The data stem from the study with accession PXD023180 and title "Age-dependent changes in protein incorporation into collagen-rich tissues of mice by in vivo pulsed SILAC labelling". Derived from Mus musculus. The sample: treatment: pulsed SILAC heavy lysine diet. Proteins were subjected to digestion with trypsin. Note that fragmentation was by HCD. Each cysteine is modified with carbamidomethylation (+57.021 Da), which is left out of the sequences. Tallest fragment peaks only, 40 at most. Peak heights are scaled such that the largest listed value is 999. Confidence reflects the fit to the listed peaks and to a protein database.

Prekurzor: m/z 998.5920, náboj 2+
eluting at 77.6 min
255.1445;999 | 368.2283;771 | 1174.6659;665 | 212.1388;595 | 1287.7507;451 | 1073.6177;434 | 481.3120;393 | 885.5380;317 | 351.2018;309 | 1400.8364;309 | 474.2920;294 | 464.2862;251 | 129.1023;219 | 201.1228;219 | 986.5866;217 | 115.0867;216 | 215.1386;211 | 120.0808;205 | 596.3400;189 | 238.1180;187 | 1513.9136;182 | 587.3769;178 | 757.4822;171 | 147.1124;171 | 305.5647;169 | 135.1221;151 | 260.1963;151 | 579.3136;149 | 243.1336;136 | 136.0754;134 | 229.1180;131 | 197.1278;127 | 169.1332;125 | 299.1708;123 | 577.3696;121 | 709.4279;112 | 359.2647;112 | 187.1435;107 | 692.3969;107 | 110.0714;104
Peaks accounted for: 147.1124 is y1, 260.1963 is y2, 359.2647 is y3, 474.2920 is y4, 587.3769 is y5, 757.4822 is y7, 885.5380 is y9, 986.5866 is y10, 1073.6177 is y11, 1174.6659 is y12, 1287.7507 is y13, 1400.8364 is y14, 1513.9136 is y15, 229.1180 is b2, 596.3400 is b5, 709.4279 is b6, 129.1023 is y1-H2O, 579.3136 is b5-NH3, 692.3969 is b6-NH3, 201.1228 is a2, 187.1435 is int LT-CO, 197.1278 is int LT-H2O, 215.1386 is int LT, 255.1445 is int PR[Deamidated], 299.1708 is int GAGI, 368.2283 is int IPR[Deamidated], 481.3120 is int IPR[Deamidated]L
Best match: DIPR[Deamidated]LLLTSTGAGIIDVIK (90%)
Monoisotopic mass: 1995.1616 Da; Precursor mass error: +3.9 ppm; Intensity explained: 74%; Cleavages seen: 14 of 18; Organism: Mus musculus; Stretches of unproven order: D1-I2, P3-R4, G11-A12, G13-I14